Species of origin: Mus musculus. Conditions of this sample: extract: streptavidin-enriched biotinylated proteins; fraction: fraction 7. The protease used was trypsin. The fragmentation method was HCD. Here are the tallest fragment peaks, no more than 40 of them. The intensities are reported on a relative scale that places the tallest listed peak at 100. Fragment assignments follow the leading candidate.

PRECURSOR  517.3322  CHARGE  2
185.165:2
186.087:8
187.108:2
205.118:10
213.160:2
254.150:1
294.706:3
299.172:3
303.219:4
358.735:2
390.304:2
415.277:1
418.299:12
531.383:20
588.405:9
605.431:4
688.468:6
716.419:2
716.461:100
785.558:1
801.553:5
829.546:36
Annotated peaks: 205.118 y2 | 418.299 b1 | 531.383 b2 | 588.405 b3 | 716.461 b4 | 829.546 b5 | 187.108 y2-H2O | 390.304 a1 | 688.468 a4 | 801.553 a5 | 185.165 int IV-CO | 186.087 int GQ | 213.160 int IV | 299.172 int IGQ
Leading candidate: (tmtpro)-LIGQIVS
Probability: 0.98
Intensity explained: 92%
Cleavages seen: 5 of 6
Precursor neutral mass: 1032.650 Da
Stretches of unproven order: V6-S7